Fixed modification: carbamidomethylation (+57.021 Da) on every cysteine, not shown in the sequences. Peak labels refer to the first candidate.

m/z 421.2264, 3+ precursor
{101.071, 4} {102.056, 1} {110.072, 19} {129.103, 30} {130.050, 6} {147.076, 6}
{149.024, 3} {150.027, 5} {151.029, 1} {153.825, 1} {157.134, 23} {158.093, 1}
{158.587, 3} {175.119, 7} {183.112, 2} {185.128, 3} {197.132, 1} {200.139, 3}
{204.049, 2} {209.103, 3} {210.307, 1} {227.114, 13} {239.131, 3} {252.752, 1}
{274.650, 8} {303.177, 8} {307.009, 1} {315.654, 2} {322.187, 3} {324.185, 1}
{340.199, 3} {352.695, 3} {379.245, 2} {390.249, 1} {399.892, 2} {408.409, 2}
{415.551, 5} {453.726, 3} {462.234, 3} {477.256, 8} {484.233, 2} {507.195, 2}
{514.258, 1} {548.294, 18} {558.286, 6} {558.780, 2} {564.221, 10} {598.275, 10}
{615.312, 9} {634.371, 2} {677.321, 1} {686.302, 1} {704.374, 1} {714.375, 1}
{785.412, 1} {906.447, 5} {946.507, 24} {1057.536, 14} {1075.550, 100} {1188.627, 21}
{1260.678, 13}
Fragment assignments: 227.114 y_2, 340.199 y_3, 477.256 y_4, 239.131 y_4++, 548.294 y_5, 274.650 y_5++, 324.185 y_6++, 704.374 y_7, 352.695 y_7++, 906.447 y_9, 453.726 y_9++, 558.286 b_5, 615.312 b_6, 714.375 b_7, 785.412 b_8, 209.103 y_2-H2O, 322.187 y_3-H2O, 558.780 y_11-NH3++, 598.275 b_6-NH3, 415.551 parent-NH3+++, 101.071 Q immonium, 110.072 H immonium
Possible peptides:
* KQVSDGVAHIHA, confident, 99%
PTMs: none | Error: -0.1 ppm | Bonds covered: 7 of 11 | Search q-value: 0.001 | Protein: Small ribosomal subunit protein uS11 (rpsK, P0A7S1) | Position in protein: 14-25 | Protein's organism: Escherichia coli | Measured neutral mass: 1260.657 Da | Cleavage: one end was not made by the enzyme | Residues whose order the peaks leave open: K1-V3, S4-D5, H11-A12

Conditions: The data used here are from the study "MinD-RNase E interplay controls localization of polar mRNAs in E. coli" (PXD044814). Sample origin: Escherichia coli. The sample: strain: chi1488 (minicell-producing); material: minicells (cell poles); extract: anti-GFP pull-down of MS2-GFP-bound RNA, on-bead tryptic digest. Protease used: trypsin. Instrument for these spectra: Q Exactive Plus. Fragment peaks have been charge-reduced to 1+ wherever their charge could be determined.